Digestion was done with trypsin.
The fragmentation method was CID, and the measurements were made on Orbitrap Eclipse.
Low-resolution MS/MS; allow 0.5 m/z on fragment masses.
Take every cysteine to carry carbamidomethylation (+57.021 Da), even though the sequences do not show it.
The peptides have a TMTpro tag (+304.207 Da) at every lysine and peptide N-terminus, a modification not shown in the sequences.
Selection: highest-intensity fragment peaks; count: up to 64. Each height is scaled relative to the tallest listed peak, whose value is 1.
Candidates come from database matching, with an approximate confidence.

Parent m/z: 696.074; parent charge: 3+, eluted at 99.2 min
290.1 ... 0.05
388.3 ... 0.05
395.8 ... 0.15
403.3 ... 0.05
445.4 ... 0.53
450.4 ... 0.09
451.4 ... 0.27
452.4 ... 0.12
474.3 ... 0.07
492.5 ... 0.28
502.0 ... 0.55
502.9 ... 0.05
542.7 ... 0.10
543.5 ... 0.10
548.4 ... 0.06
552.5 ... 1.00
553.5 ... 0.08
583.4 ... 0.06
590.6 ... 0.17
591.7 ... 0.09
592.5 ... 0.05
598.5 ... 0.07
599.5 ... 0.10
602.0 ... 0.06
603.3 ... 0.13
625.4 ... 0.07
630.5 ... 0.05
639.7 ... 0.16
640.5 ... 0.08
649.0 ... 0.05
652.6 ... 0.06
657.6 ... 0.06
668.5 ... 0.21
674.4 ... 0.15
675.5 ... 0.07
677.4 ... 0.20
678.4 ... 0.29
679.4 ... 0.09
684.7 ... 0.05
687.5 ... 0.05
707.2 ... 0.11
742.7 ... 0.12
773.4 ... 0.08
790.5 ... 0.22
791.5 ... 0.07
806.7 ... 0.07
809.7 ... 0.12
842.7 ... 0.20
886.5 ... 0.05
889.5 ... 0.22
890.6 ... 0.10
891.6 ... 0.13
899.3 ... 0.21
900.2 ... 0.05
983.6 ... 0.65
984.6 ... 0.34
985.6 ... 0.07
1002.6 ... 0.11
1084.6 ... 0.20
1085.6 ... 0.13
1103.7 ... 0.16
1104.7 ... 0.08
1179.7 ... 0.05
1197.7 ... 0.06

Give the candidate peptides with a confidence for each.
{"GTVDIVLTPLVAEALDR": "99%"}

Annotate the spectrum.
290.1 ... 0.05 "y2"
388.3 ... 0.05 "none"
395.8 ... 0.15 "b5²⁺"
403.3 ... 0.05 "y3"
445.4 ... 0.53 "b6²⁺ or b2-H2O"
450.4 ... 0.09 "none"
451.4 ... 0.27 "none"
452.4 ... 0.12 "none"
474.3 ... 0.07 "y4"
492.5 ... 0.28 "y9²⁺"
502.0 ... 0.55 "b7²⁺"
502.9 ... 0.05 "none"
542.7 ... 0.10 "y10²⁺"
543.5 ... 0.10 "none"
548.4 ... 0.06 "none"
552.5 ... 1.00 "b8²⁺"
553.5 ... 0.08 "none"
583.4 ... 0.06 "none"
590.6 ... 0.17 "y11-H2O²⁺"
591.7 ... 0.09 "none"
592.5 ... 0.05 "none"
598.5 ... 0.07 "none"
599.5 ... 0.10 "y11²⁺"
602.0 ... 0.06 "none"
603.3 ... 0.13 "y5"
625.4 ... 0.07 "none"
630.5 ... 0.05 "none"
639.7 ... 0.16 "none"
640.5 ... 0.08 "none"
649.0 ... 0.05 "none"
652.6 ... 0.06 "none"
657.6 ... 0.06 "b10²⁺"
668.5 ... 0.21 "none"
674.4 ... 0.15 "y6"
675.5 ... 0.07 "y6+i"
677.4 ... 0.20 "b4"
678.4 ... 0.29 "none"
679.4 ... 0.09 "none"
684.7 ... 0.05 "none"
687.5 ... 0.05 "none"
707.2 ... 0.11 "b11²⁺"
742.7 ... 0.12 "b12²⁺"
773.4 ... 0.08 "y7"
790.5 ... 0.22 "b5"
791.5 ... 0.07 "b5+i"
806.7 ... 0.07 "none"
809.7 ... 0.12 "none"
842.7 ... 0.20 "b14²⁺"
886.5 ... 0.05 "y8"
889.5 ... 0.22 "b6"
890.6 ... 0.10 "b6+i"
891.6 ... 0.13 "none"
899.3 ... 0.21 "b15²⁺"
900.2 ... 0.05 "none"
983.6 ... 0.65 "y9"
984.6 ... 0.34 "y9+i"
985.6 ... 0.07 "none"
1002.6 ... 0.11 "b7"
1084.6 ... 0.20 "y10"
1085.6 ... 0.13 "y10+i"
1103.7 ... 0.16 "b8"
1104.7 ... 0.08 "b8+i"
1179.7 ... 0.05 "y11-H2O"
1197.7 ... 0.06 "y11"